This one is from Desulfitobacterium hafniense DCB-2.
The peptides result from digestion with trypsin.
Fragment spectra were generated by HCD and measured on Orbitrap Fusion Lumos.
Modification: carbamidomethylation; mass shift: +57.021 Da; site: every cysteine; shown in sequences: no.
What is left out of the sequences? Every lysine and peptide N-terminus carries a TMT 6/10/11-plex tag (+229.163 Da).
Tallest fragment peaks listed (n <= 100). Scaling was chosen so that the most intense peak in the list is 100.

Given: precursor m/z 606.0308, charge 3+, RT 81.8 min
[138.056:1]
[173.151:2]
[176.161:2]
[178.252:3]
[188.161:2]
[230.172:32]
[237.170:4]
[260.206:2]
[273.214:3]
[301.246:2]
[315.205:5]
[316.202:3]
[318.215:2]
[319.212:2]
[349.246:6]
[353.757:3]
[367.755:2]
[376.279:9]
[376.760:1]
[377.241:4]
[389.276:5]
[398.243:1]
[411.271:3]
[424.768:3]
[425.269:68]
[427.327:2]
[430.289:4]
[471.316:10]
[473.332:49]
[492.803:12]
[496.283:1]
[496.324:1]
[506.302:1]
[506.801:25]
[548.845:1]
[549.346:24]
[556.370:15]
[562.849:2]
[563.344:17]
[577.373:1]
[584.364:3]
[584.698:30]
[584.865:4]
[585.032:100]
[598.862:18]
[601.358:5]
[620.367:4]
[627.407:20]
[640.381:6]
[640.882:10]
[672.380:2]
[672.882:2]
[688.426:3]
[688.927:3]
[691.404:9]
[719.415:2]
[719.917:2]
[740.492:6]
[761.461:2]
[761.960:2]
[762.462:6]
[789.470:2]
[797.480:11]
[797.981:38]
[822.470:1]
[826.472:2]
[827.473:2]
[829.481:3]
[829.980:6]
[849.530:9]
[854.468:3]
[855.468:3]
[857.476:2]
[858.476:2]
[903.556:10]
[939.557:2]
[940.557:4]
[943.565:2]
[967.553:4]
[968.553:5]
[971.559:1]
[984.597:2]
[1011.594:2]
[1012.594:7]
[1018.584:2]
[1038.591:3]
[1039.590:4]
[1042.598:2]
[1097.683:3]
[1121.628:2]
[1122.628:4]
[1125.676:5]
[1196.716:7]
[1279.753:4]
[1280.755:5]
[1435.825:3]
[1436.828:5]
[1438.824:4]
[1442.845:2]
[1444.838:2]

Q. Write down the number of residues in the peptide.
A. The peptide has 9 residues.

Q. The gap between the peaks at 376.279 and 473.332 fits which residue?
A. The step is 97.053; proline (P) has residue mass 97.053 and matches it.

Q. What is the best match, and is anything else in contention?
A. FKDYIAM[Oxidation]PK
Confidence in the match: almost certain

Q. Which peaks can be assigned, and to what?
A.
376.279	y1
473.332	y2
237.170	y2²⁺
620.367	y3
691.404	y4
967.553	y6
377.241	b1
367.755	b2²⁺
849.530	b3
425.269	b3²⁺
1012.594	b4
506.801	b4²⁺
1125.676	b5
563.344	b5²⁺
1196.716	b6
598.862	b6²⁺
672.380	b7²⁺
556.370	y3-CH4SO
627.407	y4-CH4SO
740.492	y5-CH4SO
903.556	y6-CH4SO
1018.584	y7-CH4SO
1279.753	b7-CH4SO
349.246	a1
984.597	a4
1097.683	a5
584.698	precursor-CH4SO³⁺
230.172	tag ion
672.882	b7²⁺+i
968.553	y6+i
1280.755	b7-CH4SO+i

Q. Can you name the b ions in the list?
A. b1, b2, b3, b4, b5, b6 and b7.

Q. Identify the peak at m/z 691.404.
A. m/z 691.404: y4, the last 4 residues (AMPK), charge 1+.

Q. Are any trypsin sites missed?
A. 1, C-terminal to K2.